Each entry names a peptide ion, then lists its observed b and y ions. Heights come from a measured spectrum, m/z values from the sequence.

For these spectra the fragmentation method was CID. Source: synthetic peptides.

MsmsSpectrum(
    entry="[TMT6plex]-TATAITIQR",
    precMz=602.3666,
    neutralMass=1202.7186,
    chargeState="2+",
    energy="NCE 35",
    masses=[175.119, 259.158, 303.178, 331.218, 401.743, 402.255, 416.262, 503.303, 517.309, 574.340, 630.393, 687.424, 701.430, 788.472, 802.478, 873.515, 901.556, 1029.614],
    heights=[190, 30, 220, 410, 50, 280, 100, 310, 230, 689, 220, 939, 360, 999, 569, 909, 440, 679],
    label=["y_1", "y_4^2+", "y_2", "b_1", "y_7^2+", "b_2", "y_3", "b_3", "y_4", "b_4", "y_5", "b_5", "y_6", "b_6", "y_7", "y_8", "b_7", "b_8"]
)

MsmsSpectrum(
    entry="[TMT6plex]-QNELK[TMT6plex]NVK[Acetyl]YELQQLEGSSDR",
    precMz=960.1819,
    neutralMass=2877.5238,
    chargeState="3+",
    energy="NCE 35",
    masses=[290.146, 358.229, 377.178, 446.212, 464.210, 472.272, 521.231, 536.332, 593.353, 601.314, 631.305, 642.887, 650.274, 712.836, 714.398, 727.940, 763.358, 797.889, 809.472, 847.423, 873.993, 891.417, 904.445, 930.535, 994.565, 1019.475, 1058.594, 1071.656, 1083.074, 1115.136, 1132.559, 1139.616, 1179.657, 1185.699, 1204.137, 1208.168, 1251.684, 1261.602, 1284.768, 1352.713, 1424.665, 1454.873, 1594.771, 1617.937, 1693.839, 1746.979, 1807.882, 1860.063],
    heights=[10, 110, 70, 20, 60, 130, 569, 180, 480, 340, 20, 460, 300, 30, 420, 749, 380, 30, 979, 30, 759, 320, 60, 769, 999, 390, 869, 120, 210, 130, 559, 360, 759, 120, 20, 40, 190, 709, 170, 230, 450, 90, 230, 30, 50, 40, 50, 20],
    label=["y_2", "b_1", "y_3", "y_8^2+", "y_4", "b_2", "y_5", "b_5^2+", "b_6^2+", "b_3", "y_11^2+", "b_7^2+", "y_6", "y_12^2+", "b_4", "b_8^2+", "y_7", "y_13^2+", "b_9^2+", "y_14^2+", "b_10^2+", "y_8", "y_15^2+", "b_11^2+", "b_12^2+", "y_9", "b_13^2+", "b_5", "y_16^2+", "b_14^2+", "y_10", "y_17^2+", "b_15^2+", "b_6", "y_18^2+", "b_16^2+", "b_17^2+", "y_11", "b_7", "b_19^2+", "y_12", "b_8", "y_13", "b_9", "y_14", "b_10", "y_15", "b_11"]
)

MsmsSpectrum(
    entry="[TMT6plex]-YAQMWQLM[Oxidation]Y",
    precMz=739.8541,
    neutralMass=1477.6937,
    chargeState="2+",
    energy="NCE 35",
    masses=[329.117, 393.234, 442.201, 464.271, 570.259, 592.329, 723.370, 756.339, 887.379, 909.449, 1015.438, 1037.508, 1086.475, 1150.592],
    heights=[357, 36, 464, 107, 357, 428, 571, 214, 107, 785, 71, 999, 36, 820],
    label=["y_2", "b_1", "y_3", "b_2", "y_4", "b_3", "b_4", "y_5", "y_6", "b_5", "y_7", "b_6", "y_8", "b_7"]
)

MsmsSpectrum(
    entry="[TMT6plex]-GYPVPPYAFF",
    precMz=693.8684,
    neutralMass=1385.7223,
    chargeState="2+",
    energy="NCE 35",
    masses=[313.155, 384.192, 450.255, 547.255, 644.308, 646.376, 741.361, 743.429, 937.482, 1003.545, 1074.582],
    heights=[90, 30, 40, 20, 30, 999, 919, 30, 40, 110, 240],
    label=["y_2", "y_3", "b_2", "y_4", "y_5", "b_4", "y_6", "b_5", "y_8", "b_7", "b_8"]
)

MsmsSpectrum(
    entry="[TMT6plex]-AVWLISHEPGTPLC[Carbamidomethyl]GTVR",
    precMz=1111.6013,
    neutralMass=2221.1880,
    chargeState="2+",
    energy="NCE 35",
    masses=[400.276, 432.257, 586.355, 592.287, 699.439, 802.424, 812.523, 899.555, 903.472, 911.967, 960.493, 961.501, 975.011, 1024.545, 1036.614, 1057.546, 1165.657, 1186.589, 1262.709, 1319.731, 1323.647, 1410.679, 1420.779, 1523.763, 1630.915, 1636.848, 1822.927, 1921.995],
    heights=[110, 10, 230, 10, 380, 120, 340, 220, 20, 30, 40, 40, 10, 20, 90, 999, 539, 180, 10, 10, 190, 390, 30, 140, 10, 90, 60, 10],
    label=["b_2", "y_4", "b_3", "y_5", "b_4", "y_7", "b_5", "b_6", "y_8", "y_16^2+", "y_9", "y_17^2+", "b_16^2+", "b_17^2+", "b_7", "y_10", "b_8", "y_11", "b_9", "b_10", "y_12", "y_13", "b_11", "y_14", "b_13", "y_15", "y_16", "y_17"]
)

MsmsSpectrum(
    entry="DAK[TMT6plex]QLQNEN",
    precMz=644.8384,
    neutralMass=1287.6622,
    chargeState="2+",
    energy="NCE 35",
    masses=[262.103, 376.146, 457.269, 504.205, 514.290, 544.329, 551.806, 578.812, 587.325, 617.289, 672.388, 745.348, 785.472, 913.530, 1027.573, 1156.616],
    heights=[30, 110, 40, 120, 70, 180, 100, 999, 50, 170, 140, 120, 240, 380, 110, 10],
    label=["y_2", "y_3", "b_6^2+", "y_4", "b_7^2+", "b_3", "y_7^2+", "b_8^2+", "y_8^2+", "y_5", "b_4", "y_6", "b_5", "b_6", "b_7", "b_8"]
)

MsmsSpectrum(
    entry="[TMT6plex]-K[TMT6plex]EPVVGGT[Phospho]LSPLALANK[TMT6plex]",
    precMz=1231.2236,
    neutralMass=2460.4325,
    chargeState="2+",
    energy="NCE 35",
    masses=[376.276, 490.319, 561.356, 578.369, 587.428, 653.862, 674.440, 710.404, 716.471, 745.477, 775.431, 802.447, 813.523, 824.965, 858.561, 873.492, 894.507, 912.592, 938.013, 951.049, 955.614, 986.568, 1011.660, 1042.646, 1043.589, 1068.682, 1125.703, 1155.730, 1306.717, 1336.744, 1393.765, 1419.801, 1450.787, 1506.833, 1549.855, 1648.924, 1716.970, 1745.976, 1788.007, 1875.019, 1901.091, 1972.128],
    heights=[70, 110, 150, 10, 210, 10, 150, 10, 599, 110, 20, 20, 20, 30, 80, 60, 40, 270, 70, 10, 629, 50, 460, 929, 999, 130, 100, 579, 10, 20, 40, 20, 110, 40, 60, 130, 40, 170, 50, 30, 50, 40],
    label=["y_1", "y_2", "y_3", "y_9^2+", "b_1", "b_8^2+", "y_4", "b_9^2+", "b_2", "y_5", "y_13^2+", "b_11^2+", "b_3", "y_14^2+", "y_6", "y_15^2+", "b_13^2+", "b_4", "y_16^2+", "b_14^2+", "y_7", "b_15^2+", "b_5", "y_8", "b_16^2+", "b_6", "b_7", "y_9", "b_8", "y_10", "y_11", "b_9", "y_12", "b_10", "y_13", "y_14", "b_12", "y_15", "b_13", "y_16", "b_14", "b_15"]
)

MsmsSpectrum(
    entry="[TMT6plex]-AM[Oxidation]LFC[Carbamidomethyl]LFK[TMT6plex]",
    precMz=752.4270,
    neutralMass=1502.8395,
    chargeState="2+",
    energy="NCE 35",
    masses=[376.276, 523.344, 796.459, 943.527, 1056.611],
    heights=[999, 999, 999, 999, 500],
    label=["y_1", "y_2", "y_4", "y_5", "y_6"]
)

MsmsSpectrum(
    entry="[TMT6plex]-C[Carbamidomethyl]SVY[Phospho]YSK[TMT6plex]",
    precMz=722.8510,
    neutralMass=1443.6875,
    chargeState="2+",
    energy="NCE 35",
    masses=[376.276, 390.201, 463.308, 477.233, 484.738, 528.254, 576.301, 626.371, 819.331, 869.401, 968.469, 982.394, 1055.501, 1069.426],
    heights=[619, 809, 320, 500, 30, 60, 430, 480, 260, 609, 619, 240, 999, 150],
    label=["y_1", "b_1", "y_2", "b_2", "y_5^2+", "y_6^2+", "b_3", "y_3", "b_4", "y_4", "y_5", "b_5", "y_6", "b_6"]
)

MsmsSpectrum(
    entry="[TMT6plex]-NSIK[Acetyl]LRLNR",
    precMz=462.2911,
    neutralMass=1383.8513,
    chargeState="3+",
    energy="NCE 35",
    masses=[175.119, 289.162, 336.219, 344.213, 357.721, 402.246, 414.263, 421.272, 431.245, 477.814, 492.314, 521.330, 544.329, 548.856, 558.347, 605.877, 671.431, 714.435, 827.519],
    heights=[110, 50, 30, 60, 70, 120, 50, 20, 210, 50, 170, 110, 230, 60, 10, 999, 10, 100, 20],
    label=["y_1", "y_2", "y_5^2+", "b_1", "b_4^2+", "y_3", "b_5^2+", "y_6^2+", "b_2", "y_7^2+", "b_6^2+", "y_8^2+", "b_3", "b_7^2+", "y_4", "b_8^2+", "y_5", "b_4", "b_5"]
)